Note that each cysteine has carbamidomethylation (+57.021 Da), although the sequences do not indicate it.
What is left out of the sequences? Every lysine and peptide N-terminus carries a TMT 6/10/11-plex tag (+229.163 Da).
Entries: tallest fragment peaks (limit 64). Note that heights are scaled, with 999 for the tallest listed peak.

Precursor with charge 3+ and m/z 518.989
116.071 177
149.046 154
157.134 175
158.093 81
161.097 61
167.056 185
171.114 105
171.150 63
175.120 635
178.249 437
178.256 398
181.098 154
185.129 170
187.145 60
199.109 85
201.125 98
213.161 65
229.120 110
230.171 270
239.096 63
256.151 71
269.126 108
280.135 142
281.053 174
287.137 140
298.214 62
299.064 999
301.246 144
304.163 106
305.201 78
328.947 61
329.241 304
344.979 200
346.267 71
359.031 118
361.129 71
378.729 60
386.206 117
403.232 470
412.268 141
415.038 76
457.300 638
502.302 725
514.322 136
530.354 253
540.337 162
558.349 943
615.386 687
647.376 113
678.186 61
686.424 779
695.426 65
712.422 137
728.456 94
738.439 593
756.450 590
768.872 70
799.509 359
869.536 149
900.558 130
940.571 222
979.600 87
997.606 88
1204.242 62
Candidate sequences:
1) VQTPTLALVVER	0.99
Mods: only the fixed ones | Molecular formula: C67[13C]4H124N17[15N]O20 | Intensity explained: 68% | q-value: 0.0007 | Protein's organism: Desulfitobacterium hafniense | Neutral mass: 1553.945 Da
Marked peaks:
internal LA-28 157.134
y1-17 158.093
internal TP-28 171.114
y1 175.120
internal TP-18 181.098
internal LA 185.129
internal TP 199.109
internal VE-28 201.125
internal LV 213.161
internal VE 229.120
tag ion 230.171
y2-17 287.137
internal LAL 298.214
a1 301.246
y2 304.163
b1 329.241
y3-17 386.206
y3 403.232
b2 457.300
y4 502.302
a3 530.354
b3-18 540.337
b3 558.349
y5 615.386
y6 686.424
a5 728.456
b5-18 738.439
b5 756.450
y7 799.509
b6 869.536
y8 900.558
b7 940.571
y9-18 979.600
y9 997.606

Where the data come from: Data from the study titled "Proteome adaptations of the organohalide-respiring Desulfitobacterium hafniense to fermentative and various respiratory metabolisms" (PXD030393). The specimen is from Desulfitobacterium hafniense DCB-2. Experimental condition: strain: DCB-2; material: cells; extract: OFF-Gel peptide fraction; fraction: 08. The proteins underwent trypsin digestion. Instrument: Orbitrap Fusion Lumos; fragmentation: HCD.